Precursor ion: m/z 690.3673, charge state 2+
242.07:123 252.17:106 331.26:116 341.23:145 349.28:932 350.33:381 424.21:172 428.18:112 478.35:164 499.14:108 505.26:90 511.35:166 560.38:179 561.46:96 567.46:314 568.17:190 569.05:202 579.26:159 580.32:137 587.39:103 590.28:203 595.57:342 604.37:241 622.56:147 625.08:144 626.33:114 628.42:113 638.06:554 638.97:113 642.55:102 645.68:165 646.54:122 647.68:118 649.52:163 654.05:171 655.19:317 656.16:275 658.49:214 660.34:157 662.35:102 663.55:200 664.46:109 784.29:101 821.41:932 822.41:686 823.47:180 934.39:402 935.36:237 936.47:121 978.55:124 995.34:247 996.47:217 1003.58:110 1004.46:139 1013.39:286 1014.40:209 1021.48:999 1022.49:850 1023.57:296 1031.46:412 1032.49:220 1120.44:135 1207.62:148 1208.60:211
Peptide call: TASVSINQTEPPK[Label:13C(6)15N(2)] [99%]
Mods: a heavy SILAC label on K13
Calculated monoisotopic mass: 1378.7184 Da
Precursor mass error: +1.2 ppm
Bonds covered: 9 of 12
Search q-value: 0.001
Organism: Homo sapiens
Measured neutral mass: 1378.720 Da
Residues whose order the peaks leave open: T1-A2, N7-Q8, P12-K13
Peak labels:
- y2 +PK[Label:13C(6)15N(2)], 252.17
- y3 +P, 349.28
- y4 +E, 478.35
- y5 +T, 579.26
- y7 +NQ, 821.41
- y8 +I, 934.39
- y9 +S, 1021.48
- y9++, 511.35
- y10 +V, 1120.44
- y11 +S, 1207.62
- y11++, 604.37
- b10, 1031.46
- y9-NH3, 1004.46
- b3-H2O, 242.07
- b4-H2O, 341.23
- b5-H2O, 428.18
- b8-NH3, 784.29
- b10-H2O, 1013.39
- b12-NH3, 1208.60
- y3-H2O or a4, 331.26
- y8 13C, 935.36
- b10 13C, 1032.49

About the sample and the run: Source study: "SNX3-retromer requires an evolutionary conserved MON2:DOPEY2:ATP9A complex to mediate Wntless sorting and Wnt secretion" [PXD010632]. The specimen is from Homo sapiens. Conditions of this sample: strain: RPE-1; material: cell lysate; extract: GFP nanotrap immunoprecipitation; silac channels: GFP (light), GFP-SNX3 (medium), GFP-SNX12 (heavy). Protease used: trypsin. Peptides were fragmented with CID and the spectra were recorded on LTQ Orbitrap Velos. Fragment m/z values are accurate only to about 0.5.